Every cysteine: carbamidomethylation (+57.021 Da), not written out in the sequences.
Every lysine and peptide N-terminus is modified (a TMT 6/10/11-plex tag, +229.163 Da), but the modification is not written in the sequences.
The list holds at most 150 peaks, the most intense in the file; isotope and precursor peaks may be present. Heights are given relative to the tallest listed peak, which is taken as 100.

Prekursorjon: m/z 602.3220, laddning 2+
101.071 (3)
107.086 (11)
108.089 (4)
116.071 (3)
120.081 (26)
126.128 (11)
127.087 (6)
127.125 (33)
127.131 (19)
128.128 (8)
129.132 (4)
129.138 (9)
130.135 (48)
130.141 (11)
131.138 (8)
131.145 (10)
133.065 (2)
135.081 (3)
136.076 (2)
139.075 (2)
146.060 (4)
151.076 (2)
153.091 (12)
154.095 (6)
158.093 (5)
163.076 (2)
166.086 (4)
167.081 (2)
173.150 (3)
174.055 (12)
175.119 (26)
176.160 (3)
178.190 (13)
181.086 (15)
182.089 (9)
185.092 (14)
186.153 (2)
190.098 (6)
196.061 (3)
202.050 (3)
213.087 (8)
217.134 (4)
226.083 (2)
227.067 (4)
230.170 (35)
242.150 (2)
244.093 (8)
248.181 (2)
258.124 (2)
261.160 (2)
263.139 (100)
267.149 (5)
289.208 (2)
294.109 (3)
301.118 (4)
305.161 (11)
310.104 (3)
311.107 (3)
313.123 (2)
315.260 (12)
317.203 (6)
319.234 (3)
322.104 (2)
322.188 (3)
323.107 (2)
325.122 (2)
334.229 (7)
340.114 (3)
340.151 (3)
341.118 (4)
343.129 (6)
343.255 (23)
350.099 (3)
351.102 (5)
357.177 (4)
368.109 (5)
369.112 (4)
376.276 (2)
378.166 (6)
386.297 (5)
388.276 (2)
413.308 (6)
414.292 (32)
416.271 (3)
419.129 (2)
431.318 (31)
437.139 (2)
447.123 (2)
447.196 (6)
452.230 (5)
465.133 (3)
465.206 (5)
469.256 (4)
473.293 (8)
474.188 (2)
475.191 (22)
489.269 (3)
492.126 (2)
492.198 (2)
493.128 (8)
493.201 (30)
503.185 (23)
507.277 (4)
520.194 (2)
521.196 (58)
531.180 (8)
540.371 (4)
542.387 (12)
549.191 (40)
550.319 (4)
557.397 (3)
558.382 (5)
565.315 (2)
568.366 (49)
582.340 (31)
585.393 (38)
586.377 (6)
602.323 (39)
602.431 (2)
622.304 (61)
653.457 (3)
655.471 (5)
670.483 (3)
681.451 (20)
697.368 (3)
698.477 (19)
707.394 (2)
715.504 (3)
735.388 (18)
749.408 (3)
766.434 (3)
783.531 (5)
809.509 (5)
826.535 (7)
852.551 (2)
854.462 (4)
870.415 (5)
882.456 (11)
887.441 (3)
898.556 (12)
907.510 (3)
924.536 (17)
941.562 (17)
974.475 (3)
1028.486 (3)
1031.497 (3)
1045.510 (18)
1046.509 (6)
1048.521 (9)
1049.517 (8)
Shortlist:
1) SW[Trp->Kynurenin]DIFFR | fairly high, 90%
Mods: oxidation to kynurenine on W2
Molecular formula: C55[13C]4H83N12[15N]O14
Theoretical neutral mass: 1202.6287 Da
Precursor error: +0.6 ppm
Bond coverage: 6 of 6
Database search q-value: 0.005
Taxon: Homo sapiens
Stretches of unproven order: none
Peak labels:
mz,ion
622.30,b3
130.14,reporter ion
602.32,parent^2
230.17,cleaved tag
127.13,reporter ion
582.34,y4
120.08,imm. F
175.12,y1
127.13,reporter ion
735.39,b4
130.14,reporter ion
126.13,reporter ion
305.16,y2-NH3
882.46,b5
131.15,reporter ion
129.14,reporter ion
131.14,reporter ion
128.13,reporter ion
317.20,b1
870.42,y6-NH3
158.09,y1-NH3
452.23,y3-NH3
854.46,a5
129.13,reporter ion
469.26,y3
507.28,b2
322.19,y2
489.27,b2-H2O
887.44,y6
697.37,y5
707.39,a4
289.21,a1
565.32,y4-NH3

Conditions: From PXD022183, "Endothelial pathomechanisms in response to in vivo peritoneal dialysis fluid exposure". Sample origin: Homo sapiens. The protease here was trypsin. How were the spectra acquired? On Q Exactive, using HCD.